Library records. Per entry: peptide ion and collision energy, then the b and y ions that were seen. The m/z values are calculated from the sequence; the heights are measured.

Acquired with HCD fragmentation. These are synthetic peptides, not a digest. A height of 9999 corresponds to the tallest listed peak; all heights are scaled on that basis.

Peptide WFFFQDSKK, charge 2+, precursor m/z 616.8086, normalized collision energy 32
- 147.113 4362 "y1"
- 275.208 1047 "y2"
- 334.155 4174 "b2"
- 362.240 3020 "y3"
- 477.267 2549 "y4"
- 481.223 912 "b3"
- 523.769 931 "y8++"
- 605.325 1406 "y5"
- 752.394 2463 "y6"
- 899.462 9999 "y7"
- 1046.531 3220 "y8"

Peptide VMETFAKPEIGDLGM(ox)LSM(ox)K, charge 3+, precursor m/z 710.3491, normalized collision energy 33
- 147.113 1887 "y1"
- 231.116 9999 "b2"
- 294.148 2053 "y2"
- 321.153 341 "y5++"
- 360.159 6293 "b3"
- 381.180 3047 "y3"
- 406.206 823 "y7++"
- 461.206 821 "b4"
- 494.264 1561 "y4"
- 608.275 585 "b5"
- 641.300 920 "y5"
- 661.820 2644 "y12++"
- 698.321 5522 "y6"
- 725.868 2004 "y13++"
- 761.386 1120 "y14++"
- 807.407 402 "b7"
- 811.405 2442 "y7"
- 834.920 1199 "y15++"
- 885.444 2749 "y16++"
- 918.450 3281 "b17++"
- 926.432 1604 "y8"
- 949.966 3523 "y17++"
- 983.454 4194 "y9"
- 1015.486 1327 "y18++"
- 1033.502 1219 "b9"
- 1096.538 917 "y10"
- 1146.586 429 "b10"
- 1318.635 767 "b12"
- 1322.633 7338 "y12"

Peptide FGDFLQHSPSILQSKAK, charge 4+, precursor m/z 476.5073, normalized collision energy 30
- 147.113 1096 "y1"
- 205.097 2658 "b2"
- 217.142 200 "y4++"
- 218.150 1983 "y2"
- 281.171 196 "y5++"
- 320.124 4814 "b3"
- 337.713 2066 "y6++"
- 346.245 1164 "y3"
- 394.255 521 "y7++"
- 433.277 6821 "y4"
- 467.193 704 "b4"
- 479.612 285 "y13+++"
- 486.298 2075 "y9++"
- 515.243 255 "b9++"
- 528.635 1294 "y14+++"
- 529.814 1069 "y10++"
- 558.759 1677 "b10++"
- 561.336 9999 "y5"
- 566.977 592 "y15+++"
- 585.984 2052 "y16+++"
- 586.305 2027 "b16+++"
- 598.343 2693 "y11++"
- 615.301 243 "b11++"
- 662.373 988 "y12++"
- 674.420 9081 "y6"
- 718.915 2230 "y13++"
- 779.388 320 "b14++"
- 787.504 1117 "y7"
- 792.449 1565 "y14++"
- 874.536 1409 "y8"
- 932.426 770 "b8"
- 971.588 1914 "y9"
- 1058.620 1140 "y10"
- 1116.511 1703 "b10"
- 1195.679 215 "y11"
- 1229.595 220 "b11"

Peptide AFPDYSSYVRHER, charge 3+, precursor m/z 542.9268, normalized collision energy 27
- 175.119 176 "y1"
- 219.113 815 "b2"
- 430.230 40 "y6++"
- 441.220 49 "y3"
- 473.746 82 "y7++"
- 517.262 421 "y8++"
- 598.794 1845 "y9++"
- 656.307 1469 "y10++"
- 704.834 9999 "y11++"
- 778.368 55 "y12++"

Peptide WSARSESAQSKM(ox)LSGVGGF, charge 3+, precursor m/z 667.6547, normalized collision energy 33
- 166.086 9999 "y1"
- 223.108 3361 "y2"
- 274.119 202 "b2"
- 280.129 1515 "y3"
- 379.198 213 "y4"
- 402.685 133 "b7++"
- 436.219 126 "y5"
- 438.204 119 "b8++"
- 501.257 415 "b4"
- 523.251 279 "y6"
- 588.289 246 "b5"
- 609.797 251 "b11++"
- 683.314 419 "b12++"
- 717.331 922 "b6"
- 739.856 303 "b13++"
- 783.371 148 "y8"
- 783.372 148 "b14++"
- 804.363 670 "b7"
- 811.883 881 "b15++"
- 861.417 472 "b16++"
- 875.401 1116 "b8"
- 889.928 209 "b17++"
- 918.439 638 "b18++"
- 998.498 312 "y10"
- 1003.459 2267 "b9"
- 1090.491 1147 "b10"
- 1218.586 666 "b11"

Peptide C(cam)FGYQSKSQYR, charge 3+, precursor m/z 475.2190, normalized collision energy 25
- 175.119 400 "y1"
- 277.140 118 "y4++"
- 308.106 601 "b2"
- 338.182 220 "y2"
- 341.188 72 "y5++"
- 365.128 316 "b3"
- 384.704 371 "y6++"
- 436.192 140 "b7++"
- 448.733 644 "y7++"
- 528.191 164 "b4"
- 530.265 771 "y8++"
- 553.273 1525 "y4"
- 558.775 9999 "y9++"
- 632.309 2883 "y10++"
- 681.368 309 "y5"
- 768.400 637 "y6"
- 896.458 179 "y7"

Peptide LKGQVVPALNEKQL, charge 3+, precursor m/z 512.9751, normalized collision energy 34
- 132.102 1540 "y1"
- 214.137 87 "b4++"
- 242.186 1340 "b2"
- 259.153 74 "y4++"
- 260.160 1463 "y2"
- 263.671 1095 "b5++"
- 299.208 2546 "b3"
- 313.205 683 "b6++"
- 316.174 74 "y5++"
- 361.732 892 "b7++"
- 372.716 125 "y6++"
- 388.255 2822 "y3"
- 427.266 2285 "b4"
- 456.761 2868 "y8++"
- 517.298 1252 "y4"
- 526.335 9999 "b5"
- 625.403 5078 "b6"
- 631.341 2688 "y5"
- 703.412 86 "b13++"
- 744.425 1546 "y6"
- 793.493 3249 "b8"
- 815.462 882 "y7"
- 906.577 302 "b9"
- 912.515 3906 "y8"
- 1020.620 74 "b10"
- 1149.663 71 "b11"

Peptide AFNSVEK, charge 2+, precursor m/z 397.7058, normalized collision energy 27
- 147.113 765 "y1"
- 219.113 1832 "b2"
- 276.155 1662 "y2"
- 288.653 24 "y5++"
- 333.156 131 "b3"
- 362.187 538 "y6++"
- 375.224 782 "y3"
- 420.188 63 "b4"
- 462.256 1942 "y4"
- 576.299 9999 "y5"
- 723.367 2346 "y6"

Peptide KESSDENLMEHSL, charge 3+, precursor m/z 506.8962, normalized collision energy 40
- 110.071 9999 "immonium H"
- 132.102 1815 "y1"
- 219.134 906 "y2"
- 258.145 1378 "b2"
- 308.642 279 "y5++"
- 345.177 1372 "b3"
- 356.193 6477 "y3"
- 432.209 1353 "b4"
- 485.235 3138 "y4"
- 547.236 6944 "b5"
- 616.276 4330 "y5"
- 676.278 3259 "b6"
- 729.360 647 "y6"
- 790.321 3419 "b7"
- 903.405 358 "b8"

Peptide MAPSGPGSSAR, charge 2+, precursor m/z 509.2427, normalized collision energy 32
- 175.119 181 "y1"
- 203.085 781 "b2"
- 287.651 449 "y6++"
- 300.138 72 "b3"
- 316.162 392 "y7++"
- 333.188 151 "y3"
- 359.678 111 "y8++"
- 408.204 9999 "y9++"
- 420.220 171 "y4"
- 443.723 531 "y10++"
- 477.242 365 "y5"
- 574.294 1784 "y6"
- 631.316 3369 "y7"
- 718.348 3862 "y8"
- 815.401 3332 "y9"
- 886.438 302 "y10"

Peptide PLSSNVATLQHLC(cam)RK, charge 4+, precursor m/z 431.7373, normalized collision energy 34
- 147.113 3266 "y1"
- 211.144 3772 "b2"
- 298.176 3393 "b3"
- 303.214 1025 "y2"
- 357.197 3879 "y5++"
- 385.208 2315 "b4"
- 421.227 2131 "y6++"
- 463.245 5117 "y3"
- 477.769 3413 "y7++"
- 499.251 8881 "b5"
- 528.293 9999 "y8++"
- 563.811 7709 "y9++"
- 576.329 5517 "y4"
- 598.320 3527 "b6"
- 613.345 314 "y10++"
- 713.388 9486 "y5"
- 841.446 4594 "y6"
- 954.530 867 "y7"

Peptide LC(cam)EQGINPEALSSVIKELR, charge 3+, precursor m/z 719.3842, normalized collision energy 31
- 175.119 939 "y1"
- 274.122 7572 "b2"
- 288.203 2959 "y2"
- 329.716 186 "y5++"
- 379.250 166 "y6++"
- 403.165 2143 "b3"
- 417.246 1236 "y3"
- 422.766 343 "y7++"
- 466.282 750 "y8++"
- 522.824 615 "y9++"
- 531.223 693 "b4"
- 545.341 1770 "y4"
- 558.343 894 "y10++"
- 588.245 1200 "b5"
- 622.864 460 "y11++"
- 658.425 2085 "y5"
- 671.390 9999 "y12++"
- 701.329 890 "b6"
- 728.412 6284 "y13++"
- 757.493 1049 "y6"
- 784.954 1088 "y14++"
- 813.465 5493 "y15++"
- 815.372 947 "b7"
- 844.525 2658 "y7"
- 877.494 2593 "y16++"
- 931.557 5317 "y8"
- 942.015 3825 "y17++"
- 1022.031 630 "y18++"
- 1041.467 107 "b9"
- 1044.641 3176 "y9"
- 1112.504 275 "b10"
- 1115.678 2832 "y10"
- 1244.721 712 "y11"
- 1341.774 5292 "y12"
- 1455.817 1597 "y13"
- 1568.901 82 "y14"
- 1625.922 145 "y15"

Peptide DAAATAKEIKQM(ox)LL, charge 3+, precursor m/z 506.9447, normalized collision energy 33
- 132.102 8393 "y1"
- 187.071 9999 "b2"
- 245.186 7084 "y2"
- 258.108 3369 "b3"
- 329.146 430 "b4"
- 392.221 630 "y3"
- 500.277 346 "b10++"
- 509.802 898 "y8++"
- 520.280 319 "y4"
- 545.320 742 "y9++"
- 595.844 1205 "y10++"
- 631.363 2356 "y11++"
- 637.824 288 "b12++"
- 648.375 1426 "y5"
- 666.881 4060 "y12++"
- 702.400 393 "y13++"
- 758.368 353 "b8"
- 761.459 635 "y6"
- 890.502 734 "y7"
- 1018.597 402 "y8"
- 1089.634 199 "y9"